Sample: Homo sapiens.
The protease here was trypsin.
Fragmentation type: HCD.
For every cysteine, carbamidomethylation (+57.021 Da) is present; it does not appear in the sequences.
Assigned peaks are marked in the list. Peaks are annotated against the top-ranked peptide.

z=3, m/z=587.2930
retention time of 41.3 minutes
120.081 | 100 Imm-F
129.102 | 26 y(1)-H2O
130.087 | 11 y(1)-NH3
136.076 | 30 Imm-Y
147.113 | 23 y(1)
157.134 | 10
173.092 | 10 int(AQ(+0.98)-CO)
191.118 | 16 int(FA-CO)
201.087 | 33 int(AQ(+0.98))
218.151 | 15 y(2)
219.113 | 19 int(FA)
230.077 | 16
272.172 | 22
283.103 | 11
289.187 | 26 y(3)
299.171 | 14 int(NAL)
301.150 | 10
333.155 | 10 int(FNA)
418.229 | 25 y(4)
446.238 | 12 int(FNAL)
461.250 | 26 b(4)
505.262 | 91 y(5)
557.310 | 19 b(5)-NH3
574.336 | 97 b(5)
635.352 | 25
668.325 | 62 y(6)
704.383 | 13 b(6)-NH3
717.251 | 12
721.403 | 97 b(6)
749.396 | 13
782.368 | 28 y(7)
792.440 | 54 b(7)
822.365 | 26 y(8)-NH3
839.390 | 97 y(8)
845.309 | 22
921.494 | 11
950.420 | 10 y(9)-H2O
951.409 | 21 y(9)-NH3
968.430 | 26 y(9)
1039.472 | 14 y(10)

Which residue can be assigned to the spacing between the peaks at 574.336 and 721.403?
Here the gap is 147.067, a match for phenylalanine (F) with its residue mass of 147.068.

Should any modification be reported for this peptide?
Yes; deamidation on Q8.

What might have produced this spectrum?
KFNALFAQ(+0.98)GNYSEAAK
Est. probability: 0.99